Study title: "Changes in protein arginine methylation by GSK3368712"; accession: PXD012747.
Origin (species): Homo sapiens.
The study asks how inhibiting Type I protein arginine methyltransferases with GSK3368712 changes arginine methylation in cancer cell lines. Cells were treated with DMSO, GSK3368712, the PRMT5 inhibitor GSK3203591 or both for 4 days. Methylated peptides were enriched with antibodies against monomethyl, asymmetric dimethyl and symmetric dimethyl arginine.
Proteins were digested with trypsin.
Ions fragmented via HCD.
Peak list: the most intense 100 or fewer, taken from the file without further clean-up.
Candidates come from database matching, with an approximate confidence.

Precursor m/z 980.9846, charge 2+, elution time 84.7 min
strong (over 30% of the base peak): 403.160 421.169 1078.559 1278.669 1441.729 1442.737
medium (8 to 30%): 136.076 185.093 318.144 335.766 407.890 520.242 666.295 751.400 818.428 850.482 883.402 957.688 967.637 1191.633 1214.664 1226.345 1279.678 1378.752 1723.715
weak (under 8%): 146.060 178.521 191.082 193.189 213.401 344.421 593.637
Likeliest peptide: TTW(+31.99)VYSINNVLM(+15.99)SLSGK
Confidence: 0.40
Competing matches: something unlisted (prob. 0.60)
Fragment annotation:
136.076: imm(Y)
185.093: b_2-18
318.144: int W(+31.99)V
403.160: b_3-18
421.169: b_3
520.242: b_4
751.400: y_7
850.482: y_8
883.402: b_7
1078.559: y_10
1191.633: y_11
1214.664: y_12-64
1278.669: y_12
1279.678: y_12+i
1441.729: y_13
1442.737: y_13+i